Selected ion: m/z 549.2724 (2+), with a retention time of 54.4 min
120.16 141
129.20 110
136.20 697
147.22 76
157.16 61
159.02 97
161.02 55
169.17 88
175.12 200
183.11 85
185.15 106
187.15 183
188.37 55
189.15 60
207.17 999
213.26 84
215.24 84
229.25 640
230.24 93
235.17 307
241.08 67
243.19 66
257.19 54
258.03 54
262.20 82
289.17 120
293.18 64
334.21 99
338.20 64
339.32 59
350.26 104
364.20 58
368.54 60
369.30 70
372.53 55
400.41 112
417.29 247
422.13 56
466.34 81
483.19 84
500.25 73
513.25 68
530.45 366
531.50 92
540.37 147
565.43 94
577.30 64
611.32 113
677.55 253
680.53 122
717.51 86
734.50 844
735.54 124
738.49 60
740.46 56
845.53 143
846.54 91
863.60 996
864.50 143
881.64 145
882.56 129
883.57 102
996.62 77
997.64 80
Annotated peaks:
mz,ion
175.12,y1
289.17,y2
417.29,y3
530.45,y4
677.55,y5
734.50,y6
863.60,y7
235.17,b2
364.20,b3
157.16,y1-H2O
513.25,y4-NH3
717.51,y6-NH3
845.53,y7-H2O
207.17,a2
540.37,precursor-H2O^2
120.16,imm F
136.20,imm Y
531.50,y4 iso1
735.54,y6 iso1
846.54,y7-H2O iso1
864.50,y7 iso1
Candidates:
1. AYEGFLQNR 99%
PTMs: none | Molecular formula: C49H72N14O15 | Error: +0.1 ppm | Share of listed intensity explained: 60% | Cleavages seen: 7 of 8 | From protein: GTPase Der (der, Q9RS19) | Location: 400-408 | Taxon: Deinococcus radiodurans

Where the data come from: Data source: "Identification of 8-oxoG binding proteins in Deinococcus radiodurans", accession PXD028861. The biological material was derived from Deinococcus radiodurans R1 = ATCC 13939 = DSM 20539. Sample conditions: strain: R1 (ATCC 13939); material: whole-cell lysate; genotype: wild type; treatment: 8-oxoG-modified RNA bait; medium: TGY; time: harvested at OD600 0.8; extract: RNA affinity pull-down eluate. The protease here was trypsin. For these spectra the fragmentation method was HCD. Fragment tolerance: 0.5 m/z.